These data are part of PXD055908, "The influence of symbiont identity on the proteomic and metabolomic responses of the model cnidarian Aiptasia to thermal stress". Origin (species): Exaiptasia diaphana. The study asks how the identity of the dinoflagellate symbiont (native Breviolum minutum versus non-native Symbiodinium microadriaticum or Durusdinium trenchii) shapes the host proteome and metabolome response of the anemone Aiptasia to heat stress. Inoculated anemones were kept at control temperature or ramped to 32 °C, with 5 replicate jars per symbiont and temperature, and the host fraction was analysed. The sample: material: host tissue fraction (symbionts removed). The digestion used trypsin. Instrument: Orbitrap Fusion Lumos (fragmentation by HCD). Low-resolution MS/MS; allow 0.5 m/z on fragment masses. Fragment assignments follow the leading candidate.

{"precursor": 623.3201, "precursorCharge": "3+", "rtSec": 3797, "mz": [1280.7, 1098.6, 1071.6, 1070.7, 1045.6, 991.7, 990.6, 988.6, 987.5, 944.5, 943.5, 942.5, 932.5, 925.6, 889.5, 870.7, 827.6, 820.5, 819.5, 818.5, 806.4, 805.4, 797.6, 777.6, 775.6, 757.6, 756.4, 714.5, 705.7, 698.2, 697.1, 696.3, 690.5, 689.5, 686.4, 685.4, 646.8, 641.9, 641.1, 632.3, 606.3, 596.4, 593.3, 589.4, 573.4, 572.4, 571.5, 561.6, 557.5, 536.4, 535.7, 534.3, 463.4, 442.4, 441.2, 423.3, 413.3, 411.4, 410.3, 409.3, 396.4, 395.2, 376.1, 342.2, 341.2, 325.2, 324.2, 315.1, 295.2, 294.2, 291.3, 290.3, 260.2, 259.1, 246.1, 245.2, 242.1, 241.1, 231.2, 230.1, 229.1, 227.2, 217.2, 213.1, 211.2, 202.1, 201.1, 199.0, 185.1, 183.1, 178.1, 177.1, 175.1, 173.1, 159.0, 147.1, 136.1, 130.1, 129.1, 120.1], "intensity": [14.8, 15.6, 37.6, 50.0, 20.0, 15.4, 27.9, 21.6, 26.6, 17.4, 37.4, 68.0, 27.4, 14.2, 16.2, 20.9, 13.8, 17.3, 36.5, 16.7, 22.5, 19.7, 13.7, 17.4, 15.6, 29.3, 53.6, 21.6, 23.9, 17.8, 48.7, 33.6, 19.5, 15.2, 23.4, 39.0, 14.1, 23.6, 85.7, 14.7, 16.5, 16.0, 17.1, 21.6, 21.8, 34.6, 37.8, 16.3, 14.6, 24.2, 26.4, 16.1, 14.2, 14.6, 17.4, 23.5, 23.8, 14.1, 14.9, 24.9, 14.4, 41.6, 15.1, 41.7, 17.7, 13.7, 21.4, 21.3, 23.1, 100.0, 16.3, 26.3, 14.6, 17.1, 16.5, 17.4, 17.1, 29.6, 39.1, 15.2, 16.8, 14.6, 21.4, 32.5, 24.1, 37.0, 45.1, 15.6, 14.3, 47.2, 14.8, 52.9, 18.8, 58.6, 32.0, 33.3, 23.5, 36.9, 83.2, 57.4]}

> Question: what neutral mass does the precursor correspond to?
1866.938 Da, from (m/z − 1.00728) × 3.

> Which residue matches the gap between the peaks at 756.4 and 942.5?
That is a gap of 186.1, so it matches tryptophan (W) (residue mass 186.1).

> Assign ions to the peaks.
y1 (147.1); y2 (294.2); y3 (409.3); y5 (685.4); y6 (756.4); y7 (942.5); y8 (1070.7); y8 2+ (535.7); y10 (1280.7); y10 2+ (641.1); y11 2+ (705.7); y13 2+ (805.4); b2 (259.1); y1-H2O (129.1); b2-H2O (241.1); b3-H2O (342.2); b4-H2O (441.2); a2 (231.2); Imm-F (120.1); Imm-Y (136.1); Imm-W (159.0); y6 isotope (757.6); y7 isotope (943.5); y8 isotope (1071.6)

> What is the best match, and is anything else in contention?
#1 EETVEPIKWALYDFK	99%

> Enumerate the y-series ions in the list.
y1, y2, y3, y5, y6, y7, y8, y10, y11 and y13.

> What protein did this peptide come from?
Neurexin-4 (A0A913WRN9), residues 1024 to 1038.